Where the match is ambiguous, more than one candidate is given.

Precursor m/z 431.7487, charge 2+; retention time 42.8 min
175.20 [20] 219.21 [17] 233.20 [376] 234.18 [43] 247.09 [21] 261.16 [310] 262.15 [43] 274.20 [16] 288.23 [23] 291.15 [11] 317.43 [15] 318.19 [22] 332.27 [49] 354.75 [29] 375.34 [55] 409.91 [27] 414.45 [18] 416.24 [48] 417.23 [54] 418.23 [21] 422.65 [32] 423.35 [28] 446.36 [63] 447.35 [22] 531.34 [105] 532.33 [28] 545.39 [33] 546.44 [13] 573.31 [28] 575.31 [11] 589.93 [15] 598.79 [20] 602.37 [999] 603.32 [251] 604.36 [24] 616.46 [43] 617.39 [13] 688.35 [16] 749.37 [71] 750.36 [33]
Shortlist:
- LFADQIR (confidence 99%)
PTMs: none
Chemical formula: C39H63N11O11
Monoisotopic mass: 861.4709 Da
Intensity explained: 77%
Bond coverage: 6 of 6
Precursor neutral mass: 861.483 Da
Ions assigned: y5 (602.37); a2 (233.20); b2 (261.16); y5 13C (603.32); y4 (531.34); y6 (749.37); y6(2+) (375.34); b3 (332.27); y3 (416.24); y6 13C (750.36); y4 13C (532.33); y2 (288.23); b6 (688.35); b5 (575.31)

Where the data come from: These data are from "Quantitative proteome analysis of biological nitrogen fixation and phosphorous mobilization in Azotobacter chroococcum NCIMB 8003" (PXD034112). Sample conditions: organism: Azotobacter chroococcum; strain: NCIMB 8003; material: cells. The proteins had been digested by trypsin. Instrument: Orbitrap Fusion (fragmentation by CID). Fragment masses are of low resolution, good to about 0.5 m/z.